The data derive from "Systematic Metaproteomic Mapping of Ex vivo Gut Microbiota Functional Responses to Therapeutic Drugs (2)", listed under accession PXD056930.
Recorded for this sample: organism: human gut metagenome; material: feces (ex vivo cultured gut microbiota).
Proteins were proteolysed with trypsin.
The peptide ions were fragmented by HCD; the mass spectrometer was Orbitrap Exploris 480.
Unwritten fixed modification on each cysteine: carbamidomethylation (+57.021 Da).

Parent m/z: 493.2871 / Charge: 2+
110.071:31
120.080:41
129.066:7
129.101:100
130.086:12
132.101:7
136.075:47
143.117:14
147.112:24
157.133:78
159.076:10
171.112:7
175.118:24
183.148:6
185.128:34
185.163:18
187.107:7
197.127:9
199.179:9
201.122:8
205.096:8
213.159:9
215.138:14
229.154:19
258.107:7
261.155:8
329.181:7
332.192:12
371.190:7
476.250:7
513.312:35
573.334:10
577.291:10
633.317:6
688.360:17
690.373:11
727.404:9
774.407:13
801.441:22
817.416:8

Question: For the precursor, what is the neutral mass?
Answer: Using (m/z − 1.00728) × 2, the mass is 984.560 Da.

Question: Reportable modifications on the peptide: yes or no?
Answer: No, there is none to report.

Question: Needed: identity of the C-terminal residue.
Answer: Lysine, K.

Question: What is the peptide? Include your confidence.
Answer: AILDAAVANK
ID confidence: 0.99

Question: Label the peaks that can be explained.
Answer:
| m/z | ion |
|---|---|
| 129.101 | y1-18 |
| 157.133 | a2 |
| 185.128 | b2 |
| 147.112 | y1 |
| 801.441 | y8 |
| 688.360 | y7 |
| 130.086 | y1-17 |
| 332.192 | y3 |
| 573.334 | y6 |
| 261.155 | y2 |
| 258.107 | int DAA |
| 371.190 | int LDAA |

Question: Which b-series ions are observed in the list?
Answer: b2.

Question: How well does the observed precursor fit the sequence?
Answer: Error -0.8 ppm vs. calculated m/z 493.2875.